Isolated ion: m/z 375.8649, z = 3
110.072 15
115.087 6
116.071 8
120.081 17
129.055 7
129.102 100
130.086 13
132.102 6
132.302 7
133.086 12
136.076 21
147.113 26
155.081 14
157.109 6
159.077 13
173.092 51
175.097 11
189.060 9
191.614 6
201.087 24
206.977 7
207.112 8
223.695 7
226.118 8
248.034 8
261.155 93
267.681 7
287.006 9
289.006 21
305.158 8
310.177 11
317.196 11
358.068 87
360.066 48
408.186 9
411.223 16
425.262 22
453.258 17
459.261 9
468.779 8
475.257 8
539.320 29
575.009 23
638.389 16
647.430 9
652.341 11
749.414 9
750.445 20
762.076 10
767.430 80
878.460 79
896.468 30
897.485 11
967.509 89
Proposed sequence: SAAEEVKTYK
Chance of being right: 99%
Modified residues: none
Chemical formula: C49H80N12O18
Calculated mass: 1124.5714 Da
Error: +1.3 ppm
Share of listed intensity explained: 59%
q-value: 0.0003
Protein: Transport and Golgi organization protein 1 homolog (MIA3, Q5JRA6)
Protein's organism: Homo sapiens
Neutral mass: 1124.573 Da
Assigned peaks:
110.072 15 unassigned
115.087 6 unassigned
116.071 8 unassigned
120.081 17 unassigned
129.055 7 unassigned
129.102 100 y(1)-H2O+
130.086 13 y(1)-NH3+
132.102 6 unassigned
132.302 7 unassigned
133.086 12 unassigned
136.076 21 imm Y
147.113 26 y(1)+
155.081 14 unassigned
157.109 6 unassigned
159.077 13 b(2)+
173.092 51 int. AE-CO
175.097 11 unassigned
189.060 9 unassigned
191.614 6 unassigned
201.087 24 int. AE
206.977 7 unassigned
207.112 8 unassigned
223.695 7 unassigned
226.118 8 unassigned
248.034 8 unassigned
261.155 93 y(4)-H2O++
267.681 7 unassigned
287.006 9 unassigned
289.006 21 unassigned
305.158 8 unassigned
310.177 11 y(2)+
317.196 11 unassigned
358.068 87 unassigned
360.066 48 unassigned
408.186 9 unassigned
411.223 16 y(3)+
425.262 22 unassigned
453.258 17 unassigned
459.261 9 unassigned
468.779 8 unassigned
475.257 8 y(8)-H2O++
539.320 29 y(4)+
575.009 23 unassigned
638.389 16 y(5)+
647.430 9 unassigned
652.341 11 unassigned
749.414 9 y(6)-H2O+
750.445 20 unassigned
762.076 10 unassigned
767.430 80 y(6)+
878.460 79 y(7)-H2O+
896.468 30 y(7)+
897.485 11 unassigned
967.509 89 y(8)+

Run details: This sample is of Homo sapiens origin. Sample details: material: primary tumor tissue (colon); clinical group: gastrointestinal stromal tumor; extract: HLA class I peptides (W6/32 immunoprecipitation). Protease treatment was omitted before the peptides were measured. Note that the instrument was Orbitrap Ascend.